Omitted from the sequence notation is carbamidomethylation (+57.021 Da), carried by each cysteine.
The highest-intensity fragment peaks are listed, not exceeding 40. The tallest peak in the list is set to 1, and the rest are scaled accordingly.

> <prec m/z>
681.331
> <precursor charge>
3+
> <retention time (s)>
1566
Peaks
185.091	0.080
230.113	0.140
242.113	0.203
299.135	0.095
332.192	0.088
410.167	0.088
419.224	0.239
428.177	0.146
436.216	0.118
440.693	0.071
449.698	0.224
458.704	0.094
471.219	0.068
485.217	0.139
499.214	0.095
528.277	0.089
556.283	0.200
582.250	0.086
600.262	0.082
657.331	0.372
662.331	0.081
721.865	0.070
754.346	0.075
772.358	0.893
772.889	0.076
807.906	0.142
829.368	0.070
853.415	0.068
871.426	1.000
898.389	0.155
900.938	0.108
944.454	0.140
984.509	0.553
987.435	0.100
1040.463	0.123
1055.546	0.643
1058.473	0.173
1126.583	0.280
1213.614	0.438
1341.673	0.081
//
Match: GPSGEATTQSAALVDTHSGQK (very strong)
Molecular formula: C83H136N26O34
Monoisotopic mass: 2040.9712 Da
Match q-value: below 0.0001
Source protein: ER membrane protein complex subunit 1 (CTHT_0014680, G0S1S9)
Protein's organism: Chaetomium thermophilum
Annotation: int(PS) 185.091, int(TQ) 230.113, b3 242.113, b4 299.135, y3 332.192, b5-H2O 410.167, y4 419.224, b5 428.177, y8^2 436.216, a6 471.219, b6 499.214, y10^2 528.277, y5 556.283, b7-H2O 582.250, b7 600.262, y6 657.331, y13-H2O^2 662.331, y14^2 721.865, y7-H2O 754.346, y7 772.358, y16^2 807.906, b9 829.368, y8-H2O 853.415, y8 871.426, b10-H2O 898.389, y18^2 900.938, y19^2 944.454, y9 984.509, b11 987.435, b12-H2O 1040.463, y10 1055.546, b12 1058.473, y11 1126.583, y12 1213.614, y13 1341.673

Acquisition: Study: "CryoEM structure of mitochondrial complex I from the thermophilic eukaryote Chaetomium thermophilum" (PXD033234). Taxonomy: Thermochaetoides thermophila. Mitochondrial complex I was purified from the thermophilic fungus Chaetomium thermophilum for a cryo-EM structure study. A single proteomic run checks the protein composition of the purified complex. Proteins were digested with trypsin. Note that the data were acquired on Orbitrap Fusion Lumos with HCD fragmentation.